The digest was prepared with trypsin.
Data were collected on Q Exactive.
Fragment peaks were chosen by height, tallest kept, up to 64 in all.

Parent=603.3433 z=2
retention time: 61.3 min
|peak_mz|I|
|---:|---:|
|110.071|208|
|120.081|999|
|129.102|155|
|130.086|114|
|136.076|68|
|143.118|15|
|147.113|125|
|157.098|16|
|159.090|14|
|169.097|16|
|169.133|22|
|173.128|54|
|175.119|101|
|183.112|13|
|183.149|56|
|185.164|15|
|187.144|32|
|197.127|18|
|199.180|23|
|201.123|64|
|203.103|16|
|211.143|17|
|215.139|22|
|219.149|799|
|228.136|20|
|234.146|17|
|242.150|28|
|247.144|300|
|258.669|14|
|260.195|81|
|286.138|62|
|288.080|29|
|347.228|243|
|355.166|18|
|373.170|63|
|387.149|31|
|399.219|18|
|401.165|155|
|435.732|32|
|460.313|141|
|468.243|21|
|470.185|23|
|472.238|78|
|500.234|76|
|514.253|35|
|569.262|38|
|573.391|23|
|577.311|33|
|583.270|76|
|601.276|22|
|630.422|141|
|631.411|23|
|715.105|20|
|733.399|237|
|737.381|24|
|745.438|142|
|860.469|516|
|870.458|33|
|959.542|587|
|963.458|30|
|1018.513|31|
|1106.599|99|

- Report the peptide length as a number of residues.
  The peptide is 11 residues long.

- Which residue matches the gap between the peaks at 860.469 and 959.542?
  Spacing 99.073 -> valine (V), residue mass 99.068.

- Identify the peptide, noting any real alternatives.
  - VFVDDGLISLK (confident, 99%)

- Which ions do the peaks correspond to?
  147.113  y1 +K
260.195  y2 +L
347.228  y3 +S
460.313  y4 +I
573.391  y5 +L
630.422  y6 +G
745.438  y7 +D
860.469  y8 +D
959.542  y9 +V
1106.599  y10 +F
247.144  b2 +VF
129.102  y1-H2O
130.086  y1-NH3
219.149  a2
173.128  internal IS-CO
183.112  internal IS-H2O
201.123  internal IS
286.138  internal DGL
288.080  internal DDG
387.149  internal VDDG
401.165  internal DDGL
120.081  imm F

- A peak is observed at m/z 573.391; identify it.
  m/z 573.391 represents y5, namely the last 5 residues (LISLK), charge 1+.

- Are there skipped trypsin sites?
  No missed cleavages.

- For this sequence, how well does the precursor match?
  The mass error is +1.4 ppm, as the calculated m/z is 603.3424.